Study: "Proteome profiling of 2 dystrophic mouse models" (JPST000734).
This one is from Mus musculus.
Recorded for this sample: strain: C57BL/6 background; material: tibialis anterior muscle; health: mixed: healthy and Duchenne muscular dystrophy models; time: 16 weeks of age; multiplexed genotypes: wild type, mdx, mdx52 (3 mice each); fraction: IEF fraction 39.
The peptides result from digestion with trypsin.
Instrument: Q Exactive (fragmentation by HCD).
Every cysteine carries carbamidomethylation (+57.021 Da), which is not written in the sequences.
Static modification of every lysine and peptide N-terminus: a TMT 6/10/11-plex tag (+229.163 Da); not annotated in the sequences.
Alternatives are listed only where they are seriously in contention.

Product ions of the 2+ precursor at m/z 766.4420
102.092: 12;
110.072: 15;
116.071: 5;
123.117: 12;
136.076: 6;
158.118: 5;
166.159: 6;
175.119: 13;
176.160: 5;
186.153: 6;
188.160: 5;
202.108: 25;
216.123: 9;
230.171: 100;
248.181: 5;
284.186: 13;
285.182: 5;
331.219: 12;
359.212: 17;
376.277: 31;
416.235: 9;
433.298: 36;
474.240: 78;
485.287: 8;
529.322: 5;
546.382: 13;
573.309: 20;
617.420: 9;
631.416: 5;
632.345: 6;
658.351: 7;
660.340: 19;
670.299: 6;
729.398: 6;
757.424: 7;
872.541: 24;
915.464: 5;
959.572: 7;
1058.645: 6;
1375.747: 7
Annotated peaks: y1 +K (376.277) | y2 +G (433.298) | y3 +I (546.382) | y4 +A (617.420) | y7 +PGT (872.541) | y8 +S (959.572) | y9 +V (1058.645) | b1 +E (359.212) | b2 +D (474.240) | b3 +V (573.309) | b4 +S (660.340) | b7 +PGT (915.464) | a1 (331.219) | a4 (632.345) | intact tag (230.171)
Proposed peptides:
1) EDVSPGTAIGK (confidence 0.99)
Theoretical neutral mass: 1530.8659 Da
Backbone bonds with an ion: 8 of 10
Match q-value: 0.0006
Order taken from the database: P5-T7